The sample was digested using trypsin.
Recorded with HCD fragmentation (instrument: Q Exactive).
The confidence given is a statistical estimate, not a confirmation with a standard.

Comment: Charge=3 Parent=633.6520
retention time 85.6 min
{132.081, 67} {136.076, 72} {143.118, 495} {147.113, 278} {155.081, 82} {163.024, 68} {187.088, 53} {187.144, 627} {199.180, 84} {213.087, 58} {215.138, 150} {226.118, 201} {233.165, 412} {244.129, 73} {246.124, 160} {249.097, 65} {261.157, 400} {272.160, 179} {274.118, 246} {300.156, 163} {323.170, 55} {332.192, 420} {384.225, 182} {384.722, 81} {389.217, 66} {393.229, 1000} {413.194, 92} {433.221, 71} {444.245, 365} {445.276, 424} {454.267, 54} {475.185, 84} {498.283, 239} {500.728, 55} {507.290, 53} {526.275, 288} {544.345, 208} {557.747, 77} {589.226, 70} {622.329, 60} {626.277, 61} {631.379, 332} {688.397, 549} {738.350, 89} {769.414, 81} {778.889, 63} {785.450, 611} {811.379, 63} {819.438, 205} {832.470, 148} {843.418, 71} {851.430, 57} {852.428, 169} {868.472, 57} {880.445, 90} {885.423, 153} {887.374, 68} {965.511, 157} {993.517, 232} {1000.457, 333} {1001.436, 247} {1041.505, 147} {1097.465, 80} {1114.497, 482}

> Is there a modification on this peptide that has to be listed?
No modification to report.

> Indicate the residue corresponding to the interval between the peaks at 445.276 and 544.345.
Between the peaks lies a gap of 99.069, matching valine (V), for which the residue mass is 99.068.

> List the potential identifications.
LFQHPDFDNPGSVLANK
Estimated probability: 0.99

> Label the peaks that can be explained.
147.113 → y1
332.192 → y3
445.276 → y4
544.345 → y5
631.379 → y6
688.397 → y7
785.450 → y8
393.229 → y8^2+
261.157 → b2
389.217 → b3
526.275 → b4
738.350 → b6
885.423 → b7
1000.457 → b8
500.728 → b8^2+
1114.497 → b9
557.747 → b9^2+
244.129 → y2-17
384.225 → y8-18^2+
1097.465 → b9-17
626.277 → b11-17^2+
811.379 → b15-17^2+
233.165 → a2
498.283 → a4
155.081 → int PG
213.087 → int PD
413.194 → int FQH
454.267 → int PGSVL
475.185 → int PDFD
589.226 → int PDFDN